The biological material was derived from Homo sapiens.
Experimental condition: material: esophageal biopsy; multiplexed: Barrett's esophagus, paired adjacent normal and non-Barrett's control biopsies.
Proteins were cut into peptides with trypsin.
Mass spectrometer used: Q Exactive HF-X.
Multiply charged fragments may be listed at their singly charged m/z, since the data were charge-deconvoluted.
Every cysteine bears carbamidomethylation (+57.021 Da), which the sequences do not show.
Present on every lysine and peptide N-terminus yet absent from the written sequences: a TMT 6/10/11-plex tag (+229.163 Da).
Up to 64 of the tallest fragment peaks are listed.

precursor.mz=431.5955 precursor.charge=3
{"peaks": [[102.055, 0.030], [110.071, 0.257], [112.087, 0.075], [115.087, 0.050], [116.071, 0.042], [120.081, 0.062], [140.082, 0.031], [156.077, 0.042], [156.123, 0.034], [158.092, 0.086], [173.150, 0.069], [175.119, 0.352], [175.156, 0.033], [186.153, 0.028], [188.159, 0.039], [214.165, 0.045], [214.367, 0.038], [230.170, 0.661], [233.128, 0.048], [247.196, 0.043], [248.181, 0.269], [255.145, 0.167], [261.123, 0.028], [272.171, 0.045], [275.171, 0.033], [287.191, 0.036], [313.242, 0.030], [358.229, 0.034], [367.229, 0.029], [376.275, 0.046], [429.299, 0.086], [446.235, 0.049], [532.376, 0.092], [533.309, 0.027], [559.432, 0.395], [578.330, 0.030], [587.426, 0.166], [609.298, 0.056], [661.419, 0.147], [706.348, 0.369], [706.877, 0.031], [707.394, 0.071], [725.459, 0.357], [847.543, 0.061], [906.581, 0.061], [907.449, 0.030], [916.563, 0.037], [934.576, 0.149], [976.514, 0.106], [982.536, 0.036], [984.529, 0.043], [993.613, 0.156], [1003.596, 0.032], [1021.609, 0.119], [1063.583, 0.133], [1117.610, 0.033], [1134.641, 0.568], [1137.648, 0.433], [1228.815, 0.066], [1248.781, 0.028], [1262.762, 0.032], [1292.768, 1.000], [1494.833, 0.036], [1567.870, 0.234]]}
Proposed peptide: KPYSSPR
Confidence in the match: almost certain, 99%
PTMs: only the fixed ones; Molecular formula: C53[13C]8H99N13[15N]2O15; Theoretical neutral mass: 1291.7654 Da; Error: -0.6 ppm; Intensity explained: 50%; Bonds covered: 6 of 6; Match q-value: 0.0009; Protein match: Zinc finger FYVE domain-containing protein 26 (ZFYVE26, Q68DK2); Precursor neutral mass: 1291.765 Da; Residues whose order the peaks leave open: none
Annotation:
y1	175.119
y2	272.171
y4	446.235
y5	609.298
y6	706.348
b1	587.426
b3	847.543
b4	934.576
b5	1021.609
y1-NH3	158.092
y2-NH3	255.145
b4-H2O	916.563
b5-H2O	1003.596
a1	559.432
a4	906.581
a5	993.613
precursor	1292.768
imm. R-NH3	112.087
tag ion	230.170